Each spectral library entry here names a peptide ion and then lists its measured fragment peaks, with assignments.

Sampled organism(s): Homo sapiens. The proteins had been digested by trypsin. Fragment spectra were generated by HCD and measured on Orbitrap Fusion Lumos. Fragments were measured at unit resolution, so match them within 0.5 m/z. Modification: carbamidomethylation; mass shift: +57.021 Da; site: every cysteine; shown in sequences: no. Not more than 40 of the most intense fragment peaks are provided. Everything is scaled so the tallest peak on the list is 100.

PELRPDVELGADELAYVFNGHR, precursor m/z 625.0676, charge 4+
175.15/12 [y1]
185.13/9 [y3++]
229.13/18
245.07/9
369.25/42 [y3]
397.23/100
398.18/13
468.41/29
469.44/10
483.28/13 [y4]
496.29/40 [b4]
497.25/11 [b4 isotope]
510.26/8
525.50/9 [b9++]
554.22/10
589.44/9 [b11++]
590.44/12
608.36/9
609.33/9
630.30/37 [y5]
631.29/20 [y5 isotope]
647.03/32 [b12++]
647.88/11
657.37/12
697.39/9
711.56/37 [b13++]
712.53/12
729.41/18 [y6]
730.38/11 [y6 isotope]
768.18/14 [b14++]
794.53/11 [b15-H2O++]
804.47/9
836.66/12
892.45/22 [y7]
893.45/16 [y7 isotope]
936.49/14 [b8]
937.46/9 [b8 isotope]
963.45/14 [y8]
964.48/11 [y8 isotope]
1049.57/9 [b9]
Probability: 0.99

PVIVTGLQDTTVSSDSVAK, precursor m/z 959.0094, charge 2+
169.16/46 [a2]
197.10/100 [b2]
198.11/10
218.16/10 [y2]
310.17/97 [b3]
311.20/17
381.29/15 [a4]
404.20/11 [y4]
409.29/26 [b4]
410.26/10 [b4 isotope]
510.30/17 [b5]
567.35/10 [b6]
588.27/14 [y6-H2O]
589.28/13
590.34/11
680.31/9 [b7]
693.32/34 [y7]
694.30/12 [y7 isotope]
792.41/9 [y8]
893.42/11 [y9]
994.51/16 [y10]
995.50/12 [y10 isotope]
1109.56/26 [y11]
1110.54/17 [y11 isotope]
1220.58/19 [y12-NH3]
1221.61/10 [y12-NH3 isotope]
1237.53/30 [y12]
1238.56/24 [y12 isotope]
1350.69/12 [y13]
1351.69/12 [y13 isotope]
1407.70/40 [y14]
1408.68/41 [y14 isotope]
1409.69/12
1508.76/53 [y15]
1509.74/61 [y15 isotope]
1510.74/16
1607.74/20 [y16]
1608.75/27
1609.80/10
1721.86/10
Probability: 0.99